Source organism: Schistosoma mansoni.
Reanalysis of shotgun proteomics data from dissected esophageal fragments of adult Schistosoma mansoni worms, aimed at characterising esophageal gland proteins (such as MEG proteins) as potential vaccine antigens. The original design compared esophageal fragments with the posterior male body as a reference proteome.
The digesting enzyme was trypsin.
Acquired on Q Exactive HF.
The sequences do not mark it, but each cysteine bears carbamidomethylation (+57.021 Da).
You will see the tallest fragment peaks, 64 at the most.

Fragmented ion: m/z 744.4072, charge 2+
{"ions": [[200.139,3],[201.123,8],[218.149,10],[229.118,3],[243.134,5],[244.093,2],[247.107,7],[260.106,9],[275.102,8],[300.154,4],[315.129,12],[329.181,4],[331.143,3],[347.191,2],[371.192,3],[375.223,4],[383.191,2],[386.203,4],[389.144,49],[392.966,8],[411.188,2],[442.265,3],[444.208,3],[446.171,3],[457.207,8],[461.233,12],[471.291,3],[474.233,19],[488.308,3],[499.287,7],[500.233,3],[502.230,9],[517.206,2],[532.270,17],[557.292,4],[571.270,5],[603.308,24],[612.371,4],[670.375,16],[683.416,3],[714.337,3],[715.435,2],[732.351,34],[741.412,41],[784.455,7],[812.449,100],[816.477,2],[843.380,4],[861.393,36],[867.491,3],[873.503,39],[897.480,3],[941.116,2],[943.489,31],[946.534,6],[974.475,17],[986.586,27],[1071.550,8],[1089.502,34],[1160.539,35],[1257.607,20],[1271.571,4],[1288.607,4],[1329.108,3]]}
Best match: [Gln->pyro-Glu]-QYNILGTNLILDK
Confidence: 99%
Modified residues: cyclisation to pyroglutamate on the N-terminus
Formula: C68H110N16O21
Backbone bonds with an ion: 8 of 12
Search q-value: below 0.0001
Protein's organism: Schistosoma mansoni
Residues whose order the peaks leave open: Q1-Y2, N8-L9, L11-K13
Annotated peaks: 375.22 = y3 | 488.31 = y4 | 715.44 = y6 | 816.48 = y7 | 873.50 = y8 | 986.59 = y9 | 275.10 = b2 | 389.14 = b3 | 502.23 = b4 | 247.11 = a2 | 474.23 = a4
Looks chimeric with: KLEADLAAMQADLEEAANEAK/3 at m/z 744.37, with 218.15 = y2 | 347.19 = y3 | 442.27 = b4 | 461.23 = y4 | 532.27 = y5 | 557.29 = b5 | 603.31 = y6 | 670.38 = b6 | 732.35 = y7 | 741.41 = b7 | 812.45 = b8 | 861.39 = y8 | 943.49 = b9 | 974.48 = y9 | 1071.55 = b10 | 1089.50 = y10 | 1160.54 = y11 | 1257.61 = b12 | 1288.61 = y12